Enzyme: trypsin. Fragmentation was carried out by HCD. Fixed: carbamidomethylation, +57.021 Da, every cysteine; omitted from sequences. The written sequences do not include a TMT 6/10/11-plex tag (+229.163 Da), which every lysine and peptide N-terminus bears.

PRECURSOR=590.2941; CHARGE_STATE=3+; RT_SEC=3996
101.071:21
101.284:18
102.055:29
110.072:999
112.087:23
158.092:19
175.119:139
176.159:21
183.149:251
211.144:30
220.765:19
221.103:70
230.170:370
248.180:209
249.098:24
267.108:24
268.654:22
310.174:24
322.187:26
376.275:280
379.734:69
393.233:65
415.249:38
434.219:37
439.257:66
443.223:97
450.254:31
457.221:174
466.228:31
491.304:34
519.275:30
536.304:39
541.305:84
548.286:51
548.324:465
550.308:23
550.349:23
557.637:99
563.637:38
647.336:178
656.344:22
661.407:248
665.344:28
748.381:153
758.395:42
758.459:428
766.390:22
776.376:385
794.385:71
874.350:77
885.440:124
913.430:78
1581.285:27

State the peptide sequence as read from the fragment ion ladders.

The precursor sits at m/z 590.2941 with charge 3+, so the neutral mass is 1767.860 Da.

y ions read from the C-terminal end; the starting point is water plus a proton (19.018):
y1 376.275: +357.257 = K(+229.16)
y2 491.304: +115.029 = D
y3 548.324: +57.020 = G
y4 661.407: +113.083 = L/I
y5 758.459: +97.052 = P
What is left from the last y ion to MH+: 1010.41 = a gap that this step does not resolve

In the b series, reading runs from the N-terminus and begins at a proton (1.007):
b1 393.233: +392.226 = Y with the terminal +229.16
b2 450.254: +57.021 = G
b 874.350: +424.096 = a gap that this step does not resolve

The complement of y 758.459 lies 137.07 from b 874.350: H

From these steps alone: YG[424.096]HPLGDK. I and L are not distinguished.

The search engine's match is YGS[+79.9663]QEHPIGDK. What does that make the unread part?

424.096: S[+79.9663]QE, 424.100 by calculation
Calculated mass 1767.860 Da; observed 1767.860 Da.

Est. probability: 0.99
Marked peaks: 376.28 y1; 491.30 y2; 548.32 y3; 661.41 y4; 758.46 y5; 379.73 y5²⁺; 393.23 b1; 450.25 b2; 874.35 b5; 439.26 y6-H2O²⁺; 519.28 b3-H3PO4; 647.34 b4-H3PO4; 776.38 b5-H3PO4; 913.43 b6-H3PO4; 457.22 b6-H3PO4²⁺; 557.64 parent-H3PO4³⁺; 183.15 int. PI-CO; 211.14 int. PI; 249.10 int. EH-H2O; 267.11 int. EH; 101.07 Q immonium; 102.06 E immonium; 110.07 H immonium; 230.17 cleaved tag